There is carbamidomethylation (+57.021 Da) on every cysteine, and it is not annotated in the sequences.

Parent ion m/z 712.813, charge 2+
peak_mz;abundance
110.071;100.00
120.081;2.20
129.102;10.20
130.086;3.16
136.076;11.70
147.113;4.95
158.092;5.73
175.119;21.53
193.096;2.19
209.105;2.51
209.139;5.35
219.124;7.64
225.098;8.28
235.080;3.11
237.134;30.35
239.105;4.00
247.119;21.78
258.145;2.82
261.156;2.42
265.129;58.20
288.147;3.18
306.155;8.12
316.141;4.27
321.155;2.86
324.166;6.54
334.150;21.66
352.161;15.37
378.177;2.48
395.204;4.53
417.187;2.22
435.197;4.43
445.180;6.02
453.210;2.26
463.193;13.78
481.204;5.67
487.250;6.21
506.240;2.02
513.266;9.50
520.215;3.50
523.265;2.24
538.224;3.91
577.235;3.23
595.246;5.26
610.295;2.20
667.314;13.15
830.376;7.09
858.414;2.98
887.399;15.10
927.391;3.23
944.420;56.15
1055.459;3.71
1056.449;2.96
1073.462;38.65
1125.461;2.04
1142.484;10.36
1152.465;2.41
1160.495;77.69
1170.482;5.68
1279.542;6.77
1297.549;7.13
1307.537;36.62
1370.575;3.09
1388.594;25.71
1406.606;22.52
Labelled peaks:
ion	m/z
imm. H	110.071
imm. Y	136.076
y1-NH3	158.092
y1	175.119
int(HS)	225.098
a2	237.134
b2-H2O	247.119
b2	265.129
y2-NH3	321.155
a3	324.166
b3-H2O	334.150
b3	352.161
y3-NH3	378.177
y3	395.204
y8-H2O^2	435.197
a4	453.210
b4-H2O	463.193
b4	481.204
y4-NH3	506.240
b5-H2O	520.215
y4	523.265
b5	538.224
b6-H2O	577.235
b6	595.246
y5	610.295
y6	667.314
y7	830.376
y8	887.399
y9-NH3	927.391
y9	944.420
y10-H2O	1055.459
y10	1073.462
y11-H2O	1142.484
y11	1160.495
y12-H2O	1279.542
y12	1297.549
Candidate: [Formyl]-VHSEGGYGSQGYR (90%)
Molecular formula: C60H85N19O22
Theoretical neutral mass: 1423.6117 Da
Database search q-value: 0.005

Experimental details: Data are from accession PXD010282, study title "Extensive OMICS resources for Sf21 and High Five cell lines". The study covers Spodoptera frugiperda and Trichoplusia ni. Recorded for this sample: strain: Sf21; material: cells; extract: tryptic peptides, high pH reversed-phase prefractionated; method: MaxQuant Andromeda peak list, HCD FTMS. Enzyme used for proteolysis: trypsin. Charge deconvolution was applied to those fragments whose charge was readable.